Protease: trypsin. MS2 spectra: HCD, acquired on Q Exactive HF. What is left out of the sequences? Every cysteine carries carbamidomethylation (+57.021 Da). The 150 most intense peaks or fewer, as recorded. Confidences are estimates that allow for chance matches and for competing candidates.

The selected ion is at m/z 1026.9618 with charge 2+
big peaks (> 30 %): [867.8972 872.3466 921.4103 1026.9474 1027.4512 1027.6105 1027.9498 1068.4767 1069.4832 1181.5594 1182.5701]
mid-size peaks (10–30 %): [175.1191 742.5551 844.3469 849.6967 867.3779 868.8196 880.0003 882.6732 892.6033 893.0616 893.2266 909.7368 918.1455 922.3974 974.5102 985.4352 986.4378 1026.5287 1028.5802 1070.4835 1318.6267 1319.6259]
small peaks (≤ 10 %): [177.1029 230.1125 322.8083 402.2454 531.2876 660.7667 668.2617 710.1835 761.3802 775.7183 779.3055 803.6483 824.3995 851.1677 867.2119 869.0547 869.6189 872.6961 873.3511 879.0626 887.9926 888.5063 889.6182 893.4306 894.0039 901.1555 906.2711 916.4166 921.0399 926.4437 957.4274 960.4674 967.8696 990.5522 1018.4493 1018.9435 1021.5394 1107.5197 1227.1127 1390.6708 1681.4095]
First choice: GFTQDDAHIFCTEEQVR, 0.99
Precursor error: +4.1 ppm | Share of listed intensity explained: 40% | Backbone bonds with an ion: 8 of 16 | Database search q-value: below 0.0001 | Precursor neutral mass: 2051.909 Da
Ions assigned:
  175.1191 y1
  177.1029 a2
  402.2454 y3
  531.2876 y4
  761.3802 y6
  872.3466 b8
  873.3511 b8 isotope
  921.4103 y7
  985.4352 b9
  986.4378 b9 isotope
  1018.4493 prec-NH3++
  1018.9435 prec-NH3++ isotope
  1068.4767 y8
  1069.4832 y8 isotope
  1070.4835 y8 2nd isotope
  1181.5594 y9
  1182.5701 y9 isotope
  1318.6267 y10
  1319.6259 y10 isotope